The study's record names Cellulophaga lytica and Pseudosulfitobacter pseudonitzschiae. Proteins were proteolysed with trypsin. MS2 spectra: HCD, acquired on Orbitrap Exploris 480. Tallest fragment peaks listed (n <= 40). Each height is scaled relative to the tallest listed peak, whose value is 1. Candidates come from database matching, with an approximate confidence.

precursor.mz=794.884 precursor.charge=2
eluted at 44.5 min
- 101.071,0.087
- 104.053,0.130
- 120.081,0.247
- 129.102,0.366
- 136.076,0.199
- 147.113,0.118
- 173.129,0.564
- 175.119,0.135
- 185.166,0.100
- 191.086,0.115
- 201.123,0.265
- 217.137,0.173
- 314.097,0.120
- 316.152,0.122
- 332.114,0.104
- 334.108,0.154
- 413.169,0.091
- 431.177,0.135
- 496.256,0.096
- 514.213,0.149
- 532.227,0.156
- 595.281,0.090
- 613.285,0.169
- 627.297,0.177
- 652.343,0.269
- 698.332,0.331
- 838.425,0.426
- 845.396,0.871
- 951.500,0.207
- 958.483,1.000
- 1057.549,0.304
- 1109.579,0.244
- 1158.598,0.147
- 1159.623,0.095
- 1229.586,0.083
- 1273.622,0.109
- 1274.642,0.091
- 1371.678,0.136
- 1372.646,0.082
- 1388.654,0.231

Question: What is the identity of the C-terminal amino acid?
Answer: That is arginine (R).

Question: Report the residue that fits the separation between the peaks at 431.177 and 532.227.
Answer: Observed 101.050, residue mass 101.048, matched to threonine (T).

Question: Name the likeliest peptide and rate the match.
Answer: {"SLDDTVLFAMYASR": "90%"}

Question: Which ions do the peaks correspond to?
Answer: y1 +R 175.119 | y4 +YAS 496.256 | y5 +M 627.297 | y6 +A 698.332 | y7 +F 845.396 | y8 +L 958.483 | y9 +V 1057.549 | y10 +T 1158.598 | y11 +D 1273.622 | y12 +D 1388.654 | b2 +SL 201.123 | b3 +D 316.152 | b4 +D 431.177 | b5 +T 532.227 | b4-18 413.169 | b5-18 514.213 | b6-18 613.285 | a2 173.129 | imm. M 104.053 | imm. F 120.081 | imm. Y 136.076

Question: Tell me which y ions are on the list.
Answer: y1, y4, y5, y6, y7, y8, y9, y10, y11 and y12.